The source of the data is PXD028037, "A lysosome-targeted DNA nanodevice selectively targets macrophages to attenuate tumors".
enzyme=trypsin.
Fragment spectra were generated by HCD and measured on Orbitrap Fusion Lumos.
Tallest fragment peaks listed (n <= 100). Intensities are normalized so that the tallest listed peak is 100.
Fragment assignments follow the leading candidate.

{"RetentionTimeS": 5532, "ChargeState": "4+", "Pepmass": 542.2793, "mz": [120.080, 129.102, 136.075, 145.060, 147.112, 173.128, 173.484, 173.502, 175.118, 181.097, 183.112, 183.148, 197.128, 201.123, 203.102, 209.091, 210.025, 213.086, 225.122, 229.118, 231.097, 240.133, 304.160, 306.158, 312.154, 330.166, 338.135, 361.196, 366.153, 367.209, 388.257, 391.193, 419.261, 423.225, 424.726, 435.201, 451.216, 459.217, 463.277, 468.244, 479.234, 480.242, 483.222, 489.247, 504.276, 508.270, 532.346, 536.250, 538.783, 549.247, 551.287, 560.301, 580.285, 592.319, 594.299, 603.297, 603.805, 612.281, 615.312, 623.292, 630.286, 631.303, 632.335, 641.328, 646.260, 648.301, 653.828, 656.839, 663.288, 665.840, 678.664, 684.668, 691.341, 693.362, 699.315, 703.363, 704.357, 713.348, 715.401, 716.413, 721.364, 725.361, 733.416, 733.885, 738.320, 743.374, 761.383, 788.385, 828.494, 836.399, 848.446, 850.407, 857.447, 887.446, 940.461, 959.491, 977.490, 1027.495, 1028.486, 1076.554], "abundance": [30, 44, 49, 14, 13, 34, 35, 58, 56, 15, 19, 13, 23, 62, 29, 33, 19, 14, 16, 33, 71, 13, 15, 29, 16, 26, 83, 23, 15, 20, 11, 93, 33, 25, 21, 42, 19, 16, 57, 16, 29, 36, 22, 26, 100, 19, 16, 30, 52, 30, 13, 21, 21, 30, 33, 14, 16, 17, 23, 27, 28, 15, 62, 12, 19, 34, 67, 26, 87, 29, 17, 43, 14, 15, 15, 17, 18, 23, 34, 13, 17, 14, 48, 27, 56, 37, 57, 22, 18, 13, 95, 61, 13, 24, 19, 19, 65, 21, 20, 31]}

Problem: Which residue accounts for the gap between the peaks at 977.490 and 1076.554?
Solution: The separation is 99.064, consistent with valine (V) at residue mass 99.068.

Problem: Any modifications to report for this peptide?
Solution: Yes, report deamidation on N13.

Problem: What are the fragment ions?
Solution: 120.08: imm F; 129.10: y1-H2O; 147.11: y1; 240.13: b2-H2O; 312.15: int. VTE-H2O; 330.17: int. VTE; 367.21: y8++; 419.26: y4; 424.73: y9++; 480.24: y10-H2O++; 483.22: b5-H2O; 489.25: y10++; 532.35: y5; 538.78: y11++; 594.30: y17+++; 603.30: y12++; 630.29: b6-H2O; 648.30: b6; 653.83: y13++; 703.36: y14++; 715.40: y8-H2O; 733.42: y8; 743.37: b7-H2O; 761.38: b7; 848.45: y9; 959.49: y10-H2O; 977.49: y10; 1076.55: y11

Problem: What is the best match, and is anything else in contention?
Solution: EKGADFLVTEVEN[Deamidated]GGSLGSKK
Reliability: firm, 99%

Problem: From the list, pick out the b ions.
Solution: b6 and b7.

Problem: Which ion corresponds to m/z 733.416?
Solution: mz=733.416; ion=y8; description=the last 8 residues (GGSLGSKK), charge 1+